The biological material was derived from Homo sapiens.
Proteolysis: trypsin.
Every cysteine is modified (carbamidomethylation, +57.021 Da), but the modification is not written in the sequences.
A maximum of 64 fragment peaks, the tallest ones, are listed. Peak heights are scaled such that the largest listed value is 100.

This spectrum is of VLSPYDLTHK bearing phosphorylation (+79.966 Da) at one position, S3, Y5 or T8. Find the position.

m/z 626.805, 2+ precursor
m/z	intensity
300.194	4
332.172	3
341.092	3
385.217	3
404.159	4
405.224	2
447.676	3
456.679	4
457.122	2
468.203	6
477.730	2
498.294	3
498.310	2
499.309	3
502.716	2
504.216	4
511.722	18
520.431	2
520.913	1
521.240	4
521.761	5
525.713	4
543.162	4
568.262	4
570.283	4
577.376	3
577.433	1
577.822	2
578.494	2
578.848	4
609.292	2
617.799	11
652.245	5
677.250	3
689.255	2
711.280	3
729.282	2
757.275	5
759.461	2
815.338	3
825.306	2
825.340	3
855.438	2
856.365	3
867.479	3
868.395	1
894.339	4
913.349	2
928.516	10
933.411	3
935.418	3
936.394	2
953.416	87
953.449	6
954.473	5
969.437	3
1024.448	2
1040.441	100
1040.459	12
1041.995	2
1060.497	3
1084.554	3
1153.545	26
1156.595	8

Y5 bears the modification, and the peptide is VLSPY[Phospho]DLTHK. There is a fit between b3 at 300.194, y6 at 856.365 and y7 at 953.416 and Y5, and none between b3 at 300.194, y6 at 856.365 and y7 at 953.416 and S3. Evidence: y3 at 385.217, y4 at 498.310 and b7 at 868.395. Fits Y5. Does not fit T8.

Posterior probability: 99%
Explained peaks: 1040.441 = y8; 953.416 = y7; 1153.545 = y9; 511.722 = y8-H2O²⁺; 617.799 = prec-H2O²⁺; 468.203 = y7-H2O²⁺; 300.194 = b3; 568.262 = y9-H2O²⁺; 969.437 = b8; 341.092 = internal PY[Phospho]; 935.418 = y7-H2O; 385.217 = y3; 856.365 = y6; 936.394 = y7-NH3; 577.822 = prec-H3PO4²⁺; 498.310 = y4; 868.395 = b7